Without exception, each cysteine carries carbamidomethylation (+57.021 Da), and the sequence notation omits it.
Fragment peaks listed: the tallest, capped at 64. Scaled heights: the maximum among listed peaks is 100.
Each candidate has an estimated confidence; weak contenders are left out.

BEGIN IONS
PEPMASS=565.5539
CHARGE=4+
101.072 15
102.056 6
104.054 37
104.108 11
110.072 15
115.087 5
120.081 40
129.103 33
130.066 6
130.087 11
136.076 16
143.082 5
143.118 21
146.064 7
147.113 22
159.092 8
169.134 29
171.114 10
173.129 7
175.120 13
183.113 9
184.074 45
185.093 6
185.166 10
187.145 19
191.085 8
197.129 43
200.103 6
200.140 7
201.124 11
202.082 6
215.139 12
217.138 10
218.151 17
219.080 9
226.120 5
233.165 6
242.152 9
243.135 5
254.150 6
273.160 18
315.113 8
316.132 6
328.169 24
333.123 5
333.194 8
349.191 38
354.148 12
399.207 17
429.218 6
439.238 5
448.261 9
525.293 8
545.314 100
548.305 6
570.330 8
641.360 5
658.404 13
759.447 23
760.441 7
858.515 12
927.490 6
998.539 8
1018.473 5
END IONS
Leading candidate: MSNPSMIKEIQAAVTIPVMAK, 99%
Elemental formula: C98H171N25O29S3 | Calculated mass: 2258.1837 Da | Precursor mass error: +1.2 ppm | Matched intensity: 51% | Cleavages seen: 11 of 20 | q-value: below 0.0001 | Neutral mass: 2258.186 Da
Fragment annotation:
- 101.072: imm Q
- 102.056: imm E
- 104.054: imm M
- 129.103: y_1-H2O
- 130.087: y_1-NH3
- 147.113: y_1
- 191.085: a_2
- 200.140: y_2-H2O
- 201.124: y_2-NH3
- 218.151: y_2
- 219.080: b_2
- 242.152: int AAV
- 273.160: y_5(2+)
- 315.113: b_3-H2O
- 316.132: int PSM
- 328.169: int PVM
- 333.123: b_3
- 349.191: y_3
- 399.207: int PVMA
- 429.218: int PSMI
- 448.261: y_4
- 545.314: y_5
- 658.404: y_6
- 759.447: y_7
- 858.515: y_8
- 1018.473: b_9

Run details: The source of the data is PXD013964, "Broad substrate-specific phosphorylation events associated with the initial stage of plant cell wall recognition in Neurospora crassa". In terms of species, the sample is from Neurospora crassa. Proteins were cut into peptides with trypsin. Instrument of acquisition: Q Exactive.